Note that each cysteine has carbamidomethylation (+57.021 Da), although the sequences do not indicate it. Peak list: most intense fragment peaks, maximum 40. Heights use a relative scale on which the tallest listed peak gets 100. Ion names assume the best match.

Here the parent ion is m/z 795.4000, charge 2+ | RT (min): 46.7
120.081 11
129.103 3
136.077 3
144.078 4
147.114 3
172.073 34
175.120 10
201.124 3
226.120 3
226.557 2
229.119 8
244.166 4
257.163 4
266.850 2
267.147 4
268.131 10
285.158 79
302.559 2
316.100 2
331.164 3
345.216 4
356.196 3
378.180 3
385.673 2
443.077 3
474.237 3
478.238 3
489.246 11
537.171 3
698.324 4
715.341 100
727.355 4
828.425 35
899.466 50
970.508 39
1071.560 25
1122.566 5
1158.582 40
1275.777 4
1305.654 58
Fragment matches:
ion	m/z
imm(F)	120.081
a2+	144.078
b2+	172.073
y1+	175.120
a3+	257.163
b3-H2O+	267.147
b3-NH3+	268.131
b3+	285.158
int(STAA)	331.164
y4+	489.246
y6+	715.341
y7+	828.425
y8+	899.466
y9+	970.508
y10+	1071.560
y11+	1158.582
y12+	1305.654
Call: NGIFSTAALPENAER
Posterior probability: 0.90
PTMs: none; Explained intensity: 87%; Backbone bonds with an ion: 10 of 14; Protein match: Tyrosine-protein phosphatase non-receptor type 14 (PTPN14, Q15678); Precursor neutral mass: 1588.785 Da

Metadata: Taxon: Homo sapiens. Dissociation method: HCD.